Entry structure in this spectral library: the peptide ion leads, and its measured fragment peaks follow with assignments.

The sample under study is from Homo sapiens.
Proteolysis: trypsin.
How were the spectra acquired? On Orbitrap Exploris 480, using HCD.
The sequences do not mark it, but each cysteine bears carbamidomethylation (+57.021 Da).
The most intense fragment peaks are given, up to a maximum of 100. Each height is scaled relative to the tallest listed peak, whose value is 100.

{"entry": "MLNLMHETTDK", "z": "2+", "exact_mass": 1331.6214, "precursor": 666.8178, "productMz": [110.071, 120.081, 129.102, 130.087, 144.728, 147.112, 149.779, 172.115, 177.103, 177.583, 186.584, 200.139, 205.098, 208.256, 217.136, 219.886, 221.127, 226.273, 227.688, 227.866, 228.133, 244.128, 245.132, 262.141, 274.188, 359.173, 363.186, 437.273, 464.236, 472.260, 544.754, 584.228, 593.279, 601.301, 601.794, 606.091, 606.781, 649.325, 658.309, 730.334, 781.792, 861.375, 974.453, 1088.502, 1201.581, 1212.569], "int": [10, 20, 19, 9, 8, 18, 7, 14, 8, 9, 8, 10, 10, 7, 97, 8, 13, 8, 13, 9, 16, 12, 39, 11, 9, 62, 11, 9, 11, 12, 55, 17, 27, 40, 12, 8, 19, 11, 16, 65, 9, 68, 45, 100, 15, 12], "ion": ["imm H", "", "y1-H2O", "y1-NH3", "", "y1", "", "", "", "", "", "int(LN-CO)", "", "", "a2", "", "", "", "", "", "int(LN)", "y2-H2O", "b2", "y2", "", "b3", "y3", "", "y4", "b4", "y9++", "", "y5", "y10++", "", "", "", "", "precursor-NH3++", "y6", "", "y7", "y8", "y9", "y10", ""]}
Estimated confidence: 0.99